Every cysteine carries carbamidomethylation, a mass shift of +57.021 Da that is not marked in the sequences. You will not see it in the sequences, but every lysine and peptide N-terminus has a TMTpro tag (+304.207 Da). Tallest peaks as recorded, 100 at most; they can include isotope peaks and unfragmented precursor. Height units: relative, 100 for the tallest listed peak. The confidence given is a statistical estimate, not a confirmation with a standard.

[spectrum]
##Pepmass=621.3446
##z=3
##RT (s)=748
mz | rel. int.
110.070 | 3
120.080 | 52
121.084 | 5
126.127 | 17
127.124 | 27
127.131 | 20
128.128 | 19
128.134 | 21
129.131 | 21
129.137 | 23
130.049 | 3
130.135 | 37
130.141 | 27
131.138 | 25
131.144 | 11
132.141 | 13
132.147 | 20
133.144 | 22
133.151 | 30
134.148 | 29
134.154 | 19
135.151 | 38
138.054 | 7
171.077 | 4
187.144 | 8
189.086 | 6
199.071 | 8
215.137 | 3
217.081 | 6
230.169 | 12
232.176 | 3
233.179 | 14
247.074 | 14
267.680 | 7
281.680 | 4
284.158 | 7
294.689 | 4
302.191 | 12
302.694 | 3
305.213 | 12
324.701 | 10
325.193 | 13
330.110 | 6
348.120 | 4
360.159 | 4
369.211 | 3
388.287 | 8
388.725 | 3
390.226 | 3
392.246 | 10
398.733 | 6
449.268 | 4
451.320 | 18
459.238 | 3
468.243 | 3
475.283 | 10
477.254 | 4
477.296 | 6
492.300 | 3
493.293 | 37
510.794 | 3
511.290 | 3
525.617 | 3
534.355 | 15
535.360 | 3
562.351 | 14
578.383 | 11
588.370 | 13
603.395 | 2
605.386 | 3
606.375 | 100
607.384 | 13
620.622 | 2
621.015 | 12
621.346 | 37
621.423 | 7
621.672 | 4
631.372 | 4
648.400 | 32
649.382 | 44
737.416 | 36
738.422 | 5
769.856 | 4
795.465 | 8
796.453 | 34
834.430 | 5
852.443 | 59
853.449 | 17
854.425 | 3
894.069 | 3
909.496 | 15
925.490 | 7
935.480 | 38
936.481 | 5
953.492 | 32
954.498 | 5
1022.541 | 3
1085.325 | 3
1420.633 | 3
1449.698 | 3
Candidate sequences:
#1 STLMDTLFN(-17.03)TK	0.75
Fragment matches: 451.320 = y1 +K; 649.382 = y3 +N(-17.03)T; 325.193 = y3^2; 796.453 = y4 +F; 398.733 = y4^2; 392.246 = b1 +S; 493.293 = b2 +T; 606.375 = b3 +L; 737.416 = b4 +M; 852.443 = b5 +D; 953.492 = b6 +T; 534.355 = y2-18; 267.680 = y2-18^2; 631.372 = y3-18; 475.283 = b2-18; 588.370 = b3-18; 834.430 = b5-18; 935.480 = b6-18; 578.383 = a3; 925.490 = a6; 621.346 = parent^3; 171.077 = int(N(-17.03)T-28); 187.144 = int(TL-28); 189.086 = int(DT-28); 199.071 = int(N(-17.03)T); 215.137 = int(TL); 217.081 = int(DT); 247.074 = int(MD); 330.110 = int(MDT-18); 348.120 = int(MDT); 360.159 = int(LMD); 120.080 = Imm-F; 305.213 = cleaved tag; 126.127 = tag reporter; 127.124 = tag reporter; 127.131 = tag reporter; 128.128 = tag reporter; 128.134 = tag reporter; 129.131 = tag reporter; 129.137 = tag reporter; 130.135 = tag reporter; 130.141 = tag reporter; 131.138 = tag reporter; 131.144 = tag reporter; 132.141 = tag reporter; 132.147 = tag reporter; 133.144 = tag reporter; 133.151 = tag reporter; 134.148 = tag reporter; 134.154 = tag reporter; 135.151 = tag reporter; 121.084 = Imm-F iso1; 535.360 = y2-18 iso1; 607.384 = b3 iso1; 738.422 = b4 iso1; 853.449 = b5 iso1; 936.481 = b6-18 iso1; 954.498 = b6 iso1

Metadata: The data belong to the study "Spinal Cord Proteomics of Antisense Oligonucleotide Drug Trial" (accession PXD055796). This one is from Homo sapiens. Sample conditions: run type: fraction series; material: spinal cord tissue; extract: high-pH reversed-phase peptide fraction; fraction: 28. Proteins were proteolysed with trypsin. Spectra were acquired by HCD fragmentation; the instrument was Orbitrap Astral.